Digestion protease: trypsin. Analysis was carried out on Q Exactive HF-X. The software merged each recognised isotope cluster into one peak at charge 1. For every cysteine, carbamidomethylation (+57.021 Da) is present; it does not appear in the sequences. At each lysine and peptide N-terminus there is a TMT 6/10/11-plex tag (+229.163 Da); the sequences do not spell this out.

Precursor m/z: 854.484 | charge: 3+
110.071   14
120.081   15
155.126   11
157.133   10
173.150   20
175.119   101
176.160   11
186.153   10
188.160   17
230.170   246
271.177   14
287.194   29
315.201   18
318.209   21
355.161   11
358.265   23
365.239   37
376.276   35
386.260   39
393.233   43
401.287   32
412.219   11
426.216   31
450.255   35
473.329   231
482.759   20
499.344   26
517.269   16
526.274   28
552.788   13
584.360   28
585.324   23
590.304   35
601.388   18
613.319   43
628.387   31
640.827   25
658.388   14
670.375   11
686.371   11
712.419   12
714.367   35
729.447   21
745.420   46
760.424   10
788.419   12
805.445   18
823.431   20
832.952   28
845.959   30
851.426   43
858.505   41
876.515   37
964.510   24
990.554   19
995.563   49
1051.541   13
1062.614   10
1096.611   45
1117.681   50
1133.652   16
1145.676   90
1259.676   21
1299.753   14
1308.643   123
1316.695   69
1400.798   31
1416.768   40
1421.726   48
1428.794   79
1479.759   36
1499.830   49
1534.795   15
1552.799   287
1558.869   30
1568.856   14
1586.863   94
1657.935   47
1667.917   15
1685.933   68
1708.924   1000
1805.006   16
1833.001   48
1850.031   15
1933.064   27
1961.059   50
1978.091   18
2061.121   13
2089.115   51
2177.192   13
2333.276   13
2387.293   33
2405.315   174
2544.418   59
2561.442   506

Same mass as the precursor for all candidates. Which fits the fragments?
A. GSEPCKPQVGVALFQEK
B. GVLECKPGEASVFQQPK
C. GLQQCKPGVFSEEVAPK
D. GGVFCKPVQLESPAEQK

B
Matching b and y ions: 2 for A, 22 for B, 4 for C and 2 for D.

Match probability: 0.99
Peak assignments: 120.081 imm(F) | 230.170 tag ion | 287.194 b1 | 355.161 int(PGEA) | 358.265 a2 | 376.276 y1 | 386.260 b2 | 473.329 y2 | 499.344 b3 | 584.360 y3-NH3 | 601.388 y3 | 628.387 b4 | 712.419 y4-NH3 | 729.447 y4 | 760.424 a5 | 788.419 b5 | 876.515 y5 | 1062.614 y7 | 1117.681 a6 | 1133.652 y8 | 1145.676 b6 | 1299.753 b8 | 1400.798 a9 | 1416.768 y11 | 1428.794 b9 | 1499.830 b10 | 1558.869 a11 | 1568.856 b11-H2O | 1586.863 b11 | 1657.935 a12 | 1667.917 b12-H2O | 1685.933 b12 | 1805.006 a13 | 1833.001 b13 | 1933.064 a14 | 1961.059 b14 | 2061.121 a15 | 2089.115 b15 | 2561.442 precursor